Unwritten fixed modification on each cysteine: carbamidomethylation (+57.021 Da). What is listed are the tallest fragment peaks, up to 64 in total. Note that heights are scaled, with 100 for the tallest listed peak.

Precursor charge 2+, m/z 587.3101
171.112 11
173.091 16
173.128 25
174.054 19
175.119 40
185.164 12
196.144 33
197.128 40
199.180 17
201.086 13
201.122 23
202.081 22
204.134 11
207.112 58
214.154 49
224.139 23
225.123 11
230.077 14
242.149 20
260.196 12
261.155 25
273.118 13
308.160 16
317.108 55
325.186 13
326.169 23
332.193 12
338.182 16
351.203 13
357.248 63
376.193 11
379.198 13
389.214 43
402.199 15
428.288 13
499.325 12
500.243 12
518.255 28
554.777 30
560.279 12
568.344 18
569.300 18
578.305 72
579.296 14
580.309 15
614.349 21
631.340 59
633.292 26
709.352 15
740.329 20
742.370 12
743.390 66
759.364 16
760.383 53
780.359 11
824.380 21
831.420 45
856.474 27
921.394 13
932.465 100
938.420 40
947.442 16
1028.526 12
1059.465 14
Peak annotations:
y2	204.134
a2	214.154
b2-H2O	224.139
b2-NH3	225.123
b2	242.149
y3	261.155
b3-H2O	325.186
b3-NH3	326.169
y4	332.193
y5	389.214
y6-H2O	500.243
y6	518.255
precursor-H2O²⁺	578.305
y7	631.340
y8-H2O	742.370
y8	760.383
y9	831.420
y10	932.465
y11-NH3	1028.526
Peptide call: QLTAELEGAGGK
Posterior probability: 99%
Chemical formula: C49H84N14O19
Calculated mass: 1172.6037 Da
Precursor mass error: +1.6 ppm
Matched intensity: 38%
Bonds covered: 9 of 11
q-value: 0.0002
Protein: Carbonic anhydrase (LOC104249330, A0A1U7YXZ6)
Protein positions: 56-67
Precursor neutral mass: 1172.606 Da
Order taken from the database: Q1-L2, G11-K12

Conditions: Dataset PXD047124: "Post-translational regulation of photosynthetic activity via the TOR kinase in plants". The sample originates from Nicotiana benthamiana. The study asks how TOR kinase regulates the chloroplast ppGpp synthase RSH3. Proteomic runs in Nicotiana benthamiana leaves test proximity labelling of proteins by TurboID-LST8 against a TurboID-YFP control (with or without co-expressed RSH3-GFP, 30 min or 2 h biotin). They also map phosphosites on immunoprecipitated RSH3 N-terminal region-GFP after TOR inhibition with AZD-8055 or a mock control. Sample details: material: leaf; treatment: biotin labelling; time: 30 min; extract: streptavidin enrichment of biotinylated proteins. The digestion used trypsin. Measured on Q Exactive (HCD).